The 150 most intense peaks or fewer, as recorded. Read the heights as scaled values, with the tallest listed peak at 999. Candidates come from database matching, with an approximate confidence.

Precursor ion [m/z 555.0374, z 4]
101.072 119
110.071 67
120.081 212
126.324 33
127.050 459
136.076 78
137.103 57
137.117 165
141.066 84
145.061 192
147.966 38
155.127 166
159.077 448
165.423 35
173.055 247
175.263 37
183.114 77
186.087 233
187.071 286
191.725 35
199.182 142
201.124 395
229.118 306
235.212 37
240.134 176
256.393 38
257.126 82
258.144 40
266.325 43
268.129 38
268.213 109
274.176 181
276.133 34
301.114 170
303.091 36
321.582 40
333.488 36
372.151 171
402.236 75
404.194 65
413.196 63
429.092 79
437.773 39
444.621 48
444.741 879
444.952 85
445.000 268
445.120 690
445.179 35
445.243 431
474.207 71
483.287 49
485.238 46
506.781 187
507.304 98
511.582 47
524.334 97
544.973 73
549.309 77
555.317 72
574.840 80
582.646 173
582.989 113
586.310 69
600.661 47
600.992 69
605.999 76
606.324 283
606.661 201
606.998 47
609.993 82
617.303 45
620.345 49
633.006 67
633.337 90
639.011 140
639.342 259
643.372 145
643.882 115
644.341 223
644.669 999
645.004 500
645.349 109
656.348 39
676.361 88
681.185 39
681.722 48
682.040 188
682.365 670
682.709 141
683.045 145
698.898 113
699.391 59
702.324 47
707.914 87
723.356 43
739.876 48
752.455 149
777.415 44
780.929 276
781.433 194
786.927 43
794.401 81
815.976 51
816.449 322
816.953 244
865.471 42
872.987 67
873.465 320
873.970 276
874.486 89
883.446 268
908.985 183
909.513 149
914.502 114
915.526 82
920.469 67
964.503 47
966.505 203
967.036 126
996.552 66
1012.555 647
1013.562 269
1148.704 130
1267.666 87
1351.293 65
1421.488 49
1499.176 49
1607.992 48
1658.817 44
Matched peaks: y1 155.127, y2 268.213, y4 524.334, y6 752.455, y8 1012.555, y8^2 506.781, y9^2 574.840, y10^2 643.372, y12^2 780.929, y13^2 816.449, y14^2 873.465, y14^3 582.646, y15^2 908.985, y15^3 606.324, y16^2 966.505, y16^3 644.669, y17^3 682.365, b2 173.055, y1-H2O 137.117, y4-NH3 507.304, b3-H2O 268.129, a2 145.061, a3 258.144, int ANA 257.126, int DAN 301.114, int DQQ 372.151, int QHK(+8.01) 402.236, int ANAF 404.194, int FQH 413.196, int LDQQ 485.238, imm. Q 101.072, imm. H 110.071, imm. F 120.081, imm. Y 136.076, y15^3+i 606.661, y15^3+2i 606.998, y16^3+i 645.004, y12^2+i 781.433, y13^2+i 816.953, y14^2+i 873.970, y8+i 1013.562
Peptide: GDIDANAFQHK(+8.01)PYLDQQLK(+8.01)
Probability correct: 99%
Modified residues: a heavy SILAC label on K11 and a heavy SILAC label on K19
Elemental formula: C86[13C]12H149N23[15N]4O31
Calculated mass: 2216.1197 Da
Mass error: +0.4 ppm
Matched intensity: 45%
Cleavages seen: 13 of 18
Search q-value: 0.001
Protein: D-methionine-binding lipoprotein MetQ (metQ, Q8X8V9)
Residues: 79-97
Residues the ladder does not order: G1-D2, F8-Q9, P12-Y13, L14-D15

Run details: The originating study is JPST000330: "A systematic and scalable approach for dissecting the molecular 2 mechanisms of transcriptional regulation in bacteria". Sample source (organism): Escherichia coli. Protein digestion was performed with trypsin. Note that the data were acquired on LTQ Orbitrap Elite with HCD fragmentation.